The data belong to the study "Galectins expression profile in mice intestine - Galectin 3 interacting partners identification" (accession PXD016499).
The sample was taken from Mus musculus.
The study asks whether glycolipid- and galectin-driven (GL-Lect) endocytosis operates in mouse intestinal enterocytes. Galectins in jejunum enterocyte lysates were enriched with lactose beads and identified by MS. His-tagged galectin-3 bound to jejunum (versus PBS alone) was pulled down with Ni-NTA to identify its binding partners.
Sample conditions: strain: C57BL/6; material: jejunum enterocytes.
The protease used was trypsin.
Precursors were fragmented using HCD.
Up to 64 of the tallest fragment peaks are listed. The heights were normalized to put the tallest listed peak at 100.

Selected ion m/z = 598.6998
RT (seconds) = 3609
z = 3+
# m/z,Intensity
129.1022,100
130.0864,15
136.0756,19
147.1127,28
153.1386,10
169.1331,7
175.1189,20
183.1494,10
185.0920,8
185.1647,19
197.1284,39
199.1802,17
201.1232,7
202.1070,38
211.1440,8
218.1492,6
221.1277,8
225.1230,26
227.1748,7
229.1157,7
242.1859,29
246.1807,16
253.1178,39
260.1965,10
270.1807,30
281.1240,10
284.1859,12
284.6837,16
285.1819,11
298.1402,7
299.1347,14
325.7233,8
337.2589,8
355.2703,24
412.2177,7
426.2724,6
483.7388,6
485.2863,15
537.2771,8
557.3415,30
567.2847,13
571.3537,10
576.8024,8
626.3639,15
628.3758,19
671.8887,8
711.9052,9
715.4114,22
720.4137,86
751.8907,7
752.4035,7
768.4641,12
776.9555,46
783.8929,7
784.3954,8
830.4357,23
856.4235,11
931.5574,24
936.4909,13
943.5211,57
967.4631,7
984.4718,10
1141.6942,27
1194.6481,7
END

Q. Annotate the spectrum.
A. 129.10 -> y1-H2O | 130.09 -> y1-NH3 | 147.11 -> y1 | 169.13 -> b3-H2O²⁺ | 218.15 -> b4-NH3²⁺ | 242.19 -> b2 | 246.18 -> y2 | 270.18 -> b5²⁺ | 281.12 -> internal PSN-H2O | 299.13 -> internal PSN | 337.26 -> b3-H2O | 355.27 -> b3 | 412.22 -> internal LPSN | 426.27 -> internal KLPS | 571.35 -> y10²⁺ | 628.38 -> y11²⁺ | 671.89 -> y12²⁺ | 711.91 -> y13-NH3²⁺ | 720.41 -> y13²⁺ | 776.96 -> y14²⁺ | 931.56 -> y8 | 1141.69 -> y10

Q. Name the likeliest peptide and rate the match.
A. IKLPSNPISTLRVEVK (99%)